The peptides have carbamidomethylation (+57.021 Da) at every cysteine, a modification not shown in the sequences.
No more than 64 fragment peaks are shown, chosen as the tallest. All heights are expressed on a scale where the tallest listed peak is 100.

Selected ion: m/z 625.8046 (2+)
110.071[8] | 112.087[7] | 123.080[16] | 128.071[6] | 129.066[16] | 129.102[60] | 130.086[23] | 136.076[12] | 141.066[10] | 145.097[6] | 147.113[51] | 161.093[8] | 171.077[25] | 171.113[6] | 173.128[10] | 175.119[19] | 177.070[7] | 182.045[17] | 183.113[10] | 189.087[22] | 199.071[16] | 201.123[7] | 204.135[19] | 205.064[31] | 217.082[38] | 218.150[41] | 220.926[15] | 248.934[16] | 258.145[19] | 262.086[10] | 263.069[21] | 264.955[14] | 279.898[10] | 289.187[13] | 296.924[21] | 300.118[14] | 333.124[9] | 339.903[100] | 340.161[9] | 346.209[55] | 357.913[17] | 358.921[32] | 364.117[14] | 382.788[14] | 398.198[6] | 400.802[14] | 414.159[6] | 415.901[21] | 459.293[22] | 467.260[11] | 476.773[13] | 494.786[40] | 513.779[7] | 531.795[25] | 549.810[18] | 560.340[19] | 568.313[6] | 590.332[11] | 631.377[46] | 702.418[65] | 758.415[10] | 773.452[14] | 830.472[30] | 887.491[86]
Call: TDM(ox)GGAAATLGAAK (0.99)
Mods: oxidation on M3; Monoisotopic mass: 1249.5973 Da; Mass error: -2.1 ppm; Share of listed intensity explained: 54%; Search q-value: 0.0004; Measured neutral mass: 1249.595 Da; Stretches of unproven order: T1-D2
Peak assignments:
int(GA)	129.066
y1-H2O	129.102
y1-NH3	130.086
y1	147.113
int(LG)	171.113
int(M(ox)G-CO)	177.070
a2	189.087
b2-H2O	199.071
y2-NH3	201.123
int(M(ox)G)	205.064
b2	217.082
y2	218.150
int(M(ox)GG)	262.086
int(DM(ox))	263.069
y3	289.187
b3-CH4SO	300.118
int(M(ox)GGA)	333.124
y4	346.209
b3	364.117
b5-CH4SO	414.159
y5	459.293
y6	560.340
y7	631.377
y8	702.418
y9	773.452
y10	830.472
y11	887.491

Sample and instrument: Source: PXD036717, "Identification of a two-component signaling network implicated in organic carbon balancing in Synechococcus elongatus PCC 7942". This sample is of Synechococcus elongatus PCC 7942 = FACHB-805 origin. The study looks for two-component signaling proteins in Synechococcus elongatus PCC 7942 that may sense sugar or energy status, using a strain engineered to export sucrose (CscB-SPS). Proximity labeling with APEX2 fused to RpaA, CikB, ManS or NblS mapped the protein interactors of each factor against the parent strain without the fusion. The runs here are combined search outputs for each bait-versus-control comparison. Recorded for this sample: strain: PCC 7942; material: cells; genotype: sucrose export strain (CscB-SPS); extract: streptavidin-enriched biotinylated proteins; comparison: ManS-APEX2 bait versus parent strain without fusion. The digesting enzyme was trypsin. Data acquired on Q Exactive. Fragment m/z values are singly charged equivalents where a charge could be assigned, and as recorded otherwise.